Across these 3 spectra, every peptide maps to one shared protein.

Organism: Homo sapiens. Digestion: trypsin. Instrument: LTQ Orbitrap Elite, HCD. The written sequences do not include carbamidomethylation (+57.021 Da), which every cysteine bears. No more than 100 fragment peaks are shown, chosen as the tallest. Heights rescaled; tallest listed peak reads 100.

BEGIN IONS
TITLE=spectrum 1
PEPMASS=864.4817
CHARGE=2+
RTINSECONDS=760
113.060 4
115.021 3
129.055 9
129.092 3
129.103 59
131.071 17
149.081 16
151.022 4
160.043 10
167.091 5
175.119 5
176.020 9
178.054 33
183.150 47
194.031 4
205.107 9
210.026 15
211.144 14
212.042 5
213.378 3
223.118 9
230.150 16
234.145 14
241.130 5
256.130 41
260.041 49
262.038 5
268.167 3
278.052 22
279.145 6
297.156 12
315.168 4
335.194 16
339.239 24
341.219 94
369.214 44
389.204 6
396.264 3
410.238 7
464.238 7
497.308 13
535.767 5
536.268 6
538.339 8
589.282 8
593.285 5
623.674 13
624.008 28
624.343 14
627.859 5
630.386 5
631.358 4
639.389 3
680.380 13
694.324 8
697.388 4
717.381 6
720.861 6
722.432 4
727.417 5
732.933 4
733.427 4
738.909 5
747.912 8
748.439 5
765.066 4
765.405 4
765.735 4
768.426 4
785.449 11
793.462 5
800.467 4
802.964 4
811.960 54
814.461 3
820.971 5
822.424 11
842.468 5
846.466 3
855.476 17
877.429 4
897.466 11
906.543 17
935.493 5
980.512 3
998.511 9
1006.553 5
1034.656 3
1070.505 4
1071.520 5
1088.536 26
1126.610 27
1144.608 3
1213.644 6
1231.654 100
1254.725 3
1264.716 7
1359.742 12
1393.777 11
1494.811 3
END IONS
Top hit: TGPIKPQAIKTEETKS - confident
Ions assigned:
| m/z | ion |
|---|---|
| 234.145 | y2 |
| 256.130 | b3 |
| 268.167 | int. GPI |
| 297.156 | int. PQA |
| 335.194 | y3 |
| 339.239 | int. PIK |
| 341.219 | a4 |
| 369.214 | b4 |
| 396.264 | int. GPIK |
| 410.238 | int. PQAI |
| 464.238 | y4 |
| 497.308 | b5 |
| 538.339 | int. PQAIK |
| 593.285 | y5 |
| 624.343 | b12-NH3 2+ |
| 680.380 | y12 2+ |
| 694.324 | y6 |
| 697.388 | b13 2+ |
| 722.432 | b7 |
| 738.909 | b14-H2O 2+ |
| 747.912 | b14 2+ |
| 785.449 | y14 2+ |
| 793.462 | b8 |
| 802.964 | b15-H2O 2+ |
| 811.960 | b15 2+ |
| 822.424 | y7 |
| 855.476 | p-H2O 2+ |
| 906.543 | b9 |
| 935.493 | y8 |
| 1006.553 | y9 |
| 1213.644 | y11-H2O |
| 1231.654 | y11 |
| 1264.716 | b12 |
| 1359.742 | y12 |
| 1393.777 | b13 |
| 1494.811 | b14 |

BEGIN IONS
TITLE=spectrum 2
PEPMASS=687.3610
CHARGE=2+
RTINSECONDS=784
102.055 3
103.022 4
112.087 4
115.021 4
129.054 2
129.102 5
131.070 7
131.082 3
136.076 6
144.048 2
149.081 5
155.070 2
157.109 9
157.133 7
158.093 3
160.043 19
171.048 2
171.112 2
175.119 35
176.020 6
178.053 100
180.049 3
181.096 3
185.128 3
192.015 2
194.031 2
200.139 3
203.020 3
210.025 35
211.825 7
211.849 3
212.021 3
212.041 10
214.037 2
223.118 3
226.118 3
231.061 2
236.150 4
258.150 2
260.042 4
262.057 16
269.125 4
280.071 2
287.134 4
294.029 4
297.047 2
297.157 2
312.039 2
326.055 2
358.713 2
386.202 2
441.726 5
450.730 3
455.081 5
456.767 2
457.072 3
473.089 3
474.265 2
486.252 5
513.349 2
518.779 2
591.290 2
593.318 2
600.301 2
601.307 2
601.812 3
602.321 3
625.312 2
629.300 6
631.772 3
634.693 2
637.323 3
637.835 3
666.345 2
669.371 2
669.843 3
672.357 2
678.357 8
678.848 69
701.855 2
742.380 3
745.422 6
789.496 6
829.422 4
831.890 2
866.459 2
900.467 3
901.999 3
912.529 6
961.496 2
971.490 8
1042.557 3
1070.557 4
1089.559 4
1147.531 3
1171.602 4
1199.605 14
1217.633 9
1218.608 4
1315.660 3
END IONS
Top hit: RQQSEISAAVER - confident
Ions assigned:
| m/z | ion |
|---|---|
| 102.055 | immonium E |
| 112.087 | immonium R-NH3 |
| 157.109 | y1-H2O |
| 158.093 | y1-NH3 |
| 175.119 | y1 |
| 287.134 | y2-NH3 |
| 386.202 | y3-NH3 |
| 441.726 | b8-H2O 2+ |
| 450.730 | b8 2+ |
| 474.265 | y4 |
| 486.252 | b9 2+ |
| 591.290 | b11-H2O 2+ |
| 600.301 | b11 2+ |
| 601.307 | a5 |
| 629.300 | b5 |
| 678.357 | p-H2O 2+ |
| 678.848 | p-NH3 2+ |
| 742.380 | b6 |
| 745.422 | y7 |
| 829.422 | b7 |
| 900.467 | b8 |
| 961.496 | y9 |
| 971.490 | b9 |
| 1070.557 | b10 |
| 1089.559 | y10 |
| 1171.602 | a11 |
| 1199.605 | b11 |
| 1217.633 | y11 |

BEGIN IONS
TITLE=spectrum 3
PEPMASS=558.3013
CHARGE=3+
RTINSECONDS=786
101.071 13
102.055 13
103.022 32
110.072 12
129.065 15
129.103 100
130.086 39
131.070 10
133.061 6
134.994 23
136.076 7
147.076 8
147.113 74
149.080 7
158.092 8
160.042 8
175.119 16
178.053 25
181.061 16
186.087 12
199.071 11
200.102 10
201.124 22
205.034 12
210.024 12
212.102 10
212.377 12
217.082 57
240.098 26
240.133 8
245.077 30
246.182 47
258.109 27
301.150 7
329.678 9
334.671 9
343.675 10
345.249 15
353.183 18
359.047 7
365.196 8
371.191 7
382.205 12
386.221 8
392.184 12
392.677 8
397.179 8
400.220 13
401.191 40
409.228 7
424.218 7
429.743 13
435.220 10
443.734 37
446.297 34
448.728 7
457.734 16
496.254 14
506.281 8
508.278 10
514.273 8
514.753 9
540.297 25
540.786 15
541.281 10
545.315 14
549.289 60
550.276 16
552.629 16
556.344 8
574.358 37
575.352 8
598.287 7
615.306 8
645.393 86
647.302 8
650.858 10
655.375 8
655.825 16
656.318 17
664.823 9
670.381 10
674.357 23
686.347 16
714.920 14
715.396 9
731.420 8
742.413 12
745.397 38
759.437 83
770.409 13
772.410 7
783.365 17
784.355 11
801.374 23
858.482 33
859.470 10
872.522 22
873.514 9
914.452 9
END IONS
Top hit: DEKKNADLNAQTVVK - confident
Ions assigned:
| m/z | ion |
|---|---|
| 101.071 | immonium Q |
| 102.055 | immonium E |
| 129.103 | y1-H2O |
| 130.086 | y1-NH3 |
| 147.113 | y1 |
| 158.092 | int. NA-CO |
| 186.087 | int. NA |
| 200.102 | int. AQ |
| 201.124 | int. TV |
| 217.082 | a2 |
| 245.077 | b2 |
| 246.182 | y2 |
| 301.150 | int. AQT |
| 334.671 | b6-H2O 2+ |
| 343.675 | b6 2+ |
| 345.249 | y3 |
| 392.184 | b7-H2O 2+ |
| 392.677 | b7-NH3 2+ |
| 400.220 | int. AQTV |
| 401.191 | b7 2+ |
| 446.297 | y4 |
| 448.728 | b8-H2O 2+ |
| 457.734 | b8 2+ |
| 514.753 | b9 2+ |
| 550.276 | b10 2+ |
| 552.629 | p-NH3 3+ |
| 556.344 | y5-H2O |
| 574.358 | y5 |
| 598.287 | b5-NH3 |
| 615.306 | b5 |
| 645.393 | y6 |
| 650.858 | y12 2+ |
| 655.825 | b12-H2O 2+ |
| 656.318 | b12-NH3 2+ |
| 664.823 | b12 2+ |
| 686.347 | b6 |
| 714.920 | y13 2+ |
| 742.413 | y7-NH3 |
| 759.437 | y7 |
| 783.365 | b7-H2O |
| 784.355 | b7-NH3 |
| 801.374 | b7 |
| 872.522 | y8 |
| 914.452 | b8 |

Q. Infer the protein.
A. Protein PRRC2C (PRRC2C, Q9Y520).